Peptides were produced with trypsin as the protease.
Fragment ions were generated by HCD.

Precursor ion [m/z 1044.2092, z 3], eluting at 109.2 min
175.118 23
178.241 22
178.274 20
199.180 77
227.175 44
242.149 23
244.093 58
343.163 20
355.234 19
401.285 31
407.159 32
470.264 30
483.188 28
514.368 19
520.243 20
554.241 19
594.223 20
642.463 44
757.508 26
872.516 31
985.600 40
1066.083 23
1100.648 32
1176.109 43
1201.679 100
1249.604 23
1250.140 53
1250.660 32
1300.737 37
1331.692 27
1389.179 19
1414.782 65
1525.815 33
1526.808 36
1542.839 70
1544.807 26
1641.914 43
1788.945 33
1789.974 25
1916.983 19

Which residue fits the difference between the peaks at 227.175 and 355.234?
Gap 128.059: glutamine (Q), residue mass 128.059.

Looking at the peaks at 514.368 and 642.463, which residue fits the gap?
The spacing comes out at 128.095. That corresponds to lysine (K), residue mass 128.095.

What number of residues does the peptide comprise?
Residue count: 26.

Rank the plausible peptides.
{"IIQDYFGYDVQFVQNVTDIDDKIILR": "99%"}

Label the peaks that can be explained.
{"175.118": "y1", "199.180": "a2", "227.175": "b2", "242.149": "int(IQ)", "244.093": "int(QD)", "343.163": "int(DVQ)", "355.234": "b3", "401.285": "y3", "470.264": "b4", "483.188": "int(DYFG)", "514.368": "y4", "642.463": "y5", "872.516": "y7", "985.600": "y8", "1066.083": "y18 2+", "1176.109": "y20 2+", "1201.679": "y10", "1300.737": "y11", "1414.782": "y12", "1525.815": "y13-NH3", "1526.808": "y13-NH3 isotope", "1542.839": "y13", "1641.914": "y14"}